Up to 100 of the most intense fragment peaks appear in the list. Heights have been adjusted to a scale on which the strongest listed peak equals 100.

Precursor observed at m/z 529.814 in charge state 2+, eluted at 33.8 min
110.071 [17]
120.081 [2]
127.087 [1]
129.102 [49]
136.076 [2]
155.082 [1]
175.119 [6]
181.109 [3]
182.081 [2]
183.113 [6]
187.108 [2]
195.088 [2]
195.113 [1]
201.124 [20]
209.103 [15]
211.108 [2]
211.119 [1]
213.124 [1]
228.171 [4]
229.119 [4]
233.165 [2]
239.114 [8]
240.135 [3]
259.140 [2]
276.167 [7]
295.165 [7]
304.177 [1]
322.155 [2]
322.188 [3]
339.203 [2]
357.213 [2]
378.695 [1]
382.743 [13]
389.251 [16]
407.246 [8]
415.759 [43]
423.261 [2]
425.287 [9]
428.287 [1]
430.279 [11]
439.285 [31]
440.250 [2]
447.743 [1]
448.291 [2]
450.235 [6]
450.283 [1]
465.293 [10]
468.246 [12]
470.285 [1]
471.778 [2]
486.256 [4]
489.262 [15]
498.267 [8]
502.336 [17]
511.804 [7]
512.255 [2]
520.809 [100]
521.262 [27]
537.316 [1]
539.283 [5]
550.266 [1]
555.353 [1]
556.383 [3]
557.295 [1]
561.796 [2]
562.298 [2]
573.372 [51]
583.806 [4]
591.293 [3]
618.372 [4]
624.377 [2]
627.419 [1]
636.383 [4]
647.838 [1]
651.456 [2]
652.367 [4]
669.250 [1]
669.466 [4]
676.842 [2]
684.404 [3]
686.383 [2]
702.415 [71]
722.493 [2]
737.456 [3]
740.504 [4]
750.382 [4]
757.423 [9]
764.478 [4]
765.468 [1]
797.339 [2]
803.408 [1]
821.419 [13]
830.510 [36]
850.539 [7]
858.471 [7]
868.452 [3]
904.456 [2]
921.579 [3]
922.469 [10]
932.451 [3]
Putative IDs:
1. EVKEAIITR 99%
Modified residues: none | Formula: C46H83N13O15 | Intensity explained: 52% | Bond coverage: 8 of 8 | Protein match: Proto-oncogene c-Rel (REL, Q04864) | Residues: 114-122 | Taxon: Homo sapiens | Neutral mass: 1057.613 Da | Residues the ladder does not order: none
Matched peaks:
  175.119 y1
  201.124 a2
  211.108 b2-H2O
  228.171 VK internal
  229.119 b2
  259.140 y2-NH3
  276.167 y2
  339.203 b3-H2O
  357.213 b3
  389.251 y3
  407.246 y7-NH3 2+
  415.759 y7 2+
  465.293 y8 2+
  468.246 b4-H2O
  486.256 b4
  502.336 y4
  520.809 prec-H2O 2+
  539.283 b5-H2O
  557.295 b5
  573.372 y5
  652.367 b6-H2O
  684.404 y6-H2O
  702.415 y6
  830.510 y7
Probably mixed in: HAIKSVKIY [z=2] - y1 182.081, b2 209.103, y2 295.165, b3 322.188, y3 423.261, b4 450.283, b5 537.316, b6 636.383, y6 737.456, b7 764.478, y7 850.539, y8 921.579

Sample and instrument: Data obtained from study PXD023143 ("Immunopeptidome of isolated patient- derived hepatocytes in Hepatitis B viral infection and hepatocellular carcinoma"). Sample from Homo sapiens. Sample details: extract: HLA-I bound peptides (immunoprecipitation). These are peptides measured without any protease digest. MS/MS on Orbitrap Fusion Lumos, fragmentation by HCD.